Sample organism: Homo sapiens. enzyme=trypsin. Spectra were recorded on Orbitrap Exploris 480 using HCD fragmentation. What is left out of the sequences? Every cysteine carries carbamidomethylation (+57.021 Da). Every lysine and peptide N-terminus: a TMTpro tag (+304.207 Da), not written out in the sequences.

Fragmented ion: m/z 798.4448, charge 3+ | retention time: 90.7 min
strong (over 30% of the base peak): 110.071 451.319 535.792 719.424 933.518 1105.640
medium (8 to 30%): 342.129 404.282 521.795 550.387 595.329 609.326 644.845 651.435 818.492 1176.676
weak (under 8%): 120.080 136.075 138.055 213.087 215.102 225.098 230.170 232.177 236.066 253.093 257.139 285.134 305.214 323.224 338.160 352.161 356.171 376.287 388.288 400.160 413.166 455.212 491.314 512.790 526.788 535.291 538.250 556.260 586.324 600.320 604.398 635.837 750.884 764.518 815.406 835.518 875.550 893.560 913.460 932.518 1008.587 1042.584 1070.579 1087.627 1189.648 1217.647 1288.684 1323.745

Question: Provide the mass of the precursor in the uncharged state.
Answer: The neutral mass is 2392.313 Da, from (m/z − 1.00728) × 3.

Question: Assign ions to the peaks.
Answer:
y1 +K	451.32
y2 +V	550.39
y3 +T	651.44
y4 +L	764.52
y5 +E	893.56
y6 +D	1008.59
y7 +P	1105.64
y8 +A	1176.68
y9 +F	1323.75
b1 +V	404.28
b2 +S	491.31
b3 +L	604.40
b4 +D	719.42
b5 +V	818.49
b6 +N[Deamidated]	933.52
b7 +H	1070.58
b7^2	535.79
b8 +F	1217.65
b8^2	609.33
b9 +A	1288.68
b9^2	644.85
b11^2 +PD	750.88
b12^2 +E	815.41
y5-H2O	875.55
y7-H2O	1087.63
b7-H2O^2	526.79
b8-H2O^2	600.32
b9-H2O^2	635.84
b14-H2O^2	913.46
a1	376.29
a7	1042.58
a8	1189.65
internal-PD	213.09
internal-DV	215.10
internal-N[Deamidated]H-CO	225.10
internal-N[Deamidated]H	253.09
internal-HF-CO	257.14
internal-HF	285.13
internal-PDE	342.13
internal-VN[Deamidated]H	352.16
internal-HFA	356.17
internal-N[Deamidated]HF	400.16
internal-APDE	413.17
internal-PDEL	455.21
internal-PDELT	556.26
imm H	110.07
imm F	120.08
whole tag	305.21

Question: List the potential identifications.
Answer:
  VSLDVN[Deamidated]HFAPDELTVK [very high]